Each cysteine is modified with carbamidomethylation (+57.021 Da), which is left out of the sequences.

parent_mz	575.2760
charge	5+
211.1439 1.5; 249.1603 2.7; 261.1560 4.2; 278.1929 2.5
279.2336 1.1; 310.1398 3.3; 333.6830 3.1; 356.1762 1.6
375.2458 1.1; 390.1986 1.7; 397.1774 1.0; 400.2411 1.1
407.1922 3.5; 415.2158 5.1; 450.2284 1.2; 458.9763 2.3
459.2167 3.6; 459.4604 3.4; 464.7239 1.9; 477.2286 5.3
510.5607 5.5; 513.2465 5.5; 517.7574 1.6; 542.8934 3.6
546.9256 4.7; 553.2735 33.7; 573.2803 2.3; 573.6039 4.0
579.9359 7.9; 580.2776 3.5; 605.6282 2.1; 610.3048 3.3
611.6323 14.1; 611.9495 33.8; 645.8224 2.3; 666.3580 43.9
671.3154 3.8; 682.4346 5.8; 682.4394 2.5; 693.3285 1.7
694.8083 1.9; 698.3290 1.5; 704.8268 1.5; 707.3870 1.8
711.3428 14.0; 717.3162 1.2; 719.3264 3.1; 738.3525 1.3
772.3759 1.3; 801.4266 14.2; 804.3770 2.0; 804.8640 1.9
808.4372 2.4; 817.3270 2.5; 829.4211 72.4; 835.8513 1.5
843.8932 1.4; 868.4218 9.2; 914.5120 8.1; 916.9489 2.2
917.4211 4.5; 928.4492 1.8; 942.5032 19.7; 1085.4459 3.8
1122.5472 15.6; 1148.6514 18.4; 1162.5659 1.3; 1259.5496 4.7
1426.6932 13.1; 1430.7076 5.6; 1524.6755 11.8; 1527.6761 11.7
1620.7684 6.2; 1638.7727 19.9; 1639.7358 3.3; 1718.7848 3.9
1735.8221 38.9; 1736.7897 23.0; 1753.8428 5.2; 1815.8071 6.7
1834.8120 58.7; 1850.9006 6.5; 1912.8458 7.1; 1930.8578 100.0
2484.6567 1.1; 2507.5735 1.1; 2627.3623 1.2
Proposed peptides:
- RPPSDLYLPPPDHGAPARGS(ph)PHSEGGK, 90%
PTMs: phosphorylation on S20
Elemental formula: C122H187N38O41P
Calculated mass: 2871.3454 Da
Mass error: -0.6 ppm
Bonds covered: 10 of 26
Source protein: Nuclear receptor corepressor 2 (NCOR2, Q9Y618)
Location: 2175-2201
Precursor neutral mass: 2871.344 Da
What each peak is: 1930.8578 -> y19; 829.4211 -> b7; 666.3580 -> b6; 1735.8221 -> y18-H3PO4; 553.2735 -> b5; 1638.7727 -> y17-H3PO4; 942.5032 -> b8; 801.4266 -> a7; 711.3428 -> y7; 1426.6932 -> y15-H3PO4; 1524.6755 -> y15; 868.4218 -> y18-H3PO4 2+; 914.5120 -> a8; 1912.8458 -> y19-H2O; 1815.8071 -> y18-H2O; 477.2286 -> y5; 415.2158 -> b7 2+; 1259.5496 -> y12; 261.1560 -> y3; 459.2167 -> y5-H2O; 407.1922 -> int. PPPD; 310.1398 -> int. PPD; 333.6830 -> b6 2+; 916.9489 -> y19-H3PO4 2+; 693.3285 -> y7-H2O; 390.1986 -> y4; 356.1762 -> y7 2+; 211.1439 -> int. LP

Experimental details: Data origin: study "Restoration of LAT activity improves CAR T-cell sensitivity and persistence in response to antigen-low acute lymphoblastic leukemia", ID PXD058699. Taxon: Homo sapiens. Proteins were cut into peptides with trypsin. The peptides were measured on Q Exactive HF-X. Multiply charged fragments may be listed at their singly charged m/z, since the data were charge-deconvoluted.